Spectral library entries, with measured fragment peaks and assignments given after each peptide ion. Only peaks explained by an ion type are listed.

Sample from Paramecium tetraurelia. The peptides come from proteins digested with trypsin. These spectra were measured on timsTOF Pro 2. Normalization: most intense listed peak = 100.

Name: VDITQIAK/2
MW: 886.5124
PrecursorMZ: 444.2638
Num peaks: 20
72.081 100 V immonium
84.081 4 K-NH3 immonium
86.097 65 L/I immonium
129.102 11 y1-H2O
130.086 4 y1-NH3
147.112 10 y1
187.107 31 a2
201.123 5 y2-NH3
215.102 34 b2
313.187 3 int. QIA
328.183 2 b3
330.165 2 int. DIT
414.233 7 int. TQIA
459.291 28 y4
542.326 1 y5-H2O
560.339 55 y5
655.414 1 y6-H2O
673.422 54 y6
770.434 3 y7-H2O
788.449 44 y7
Confidence in the match: 0.99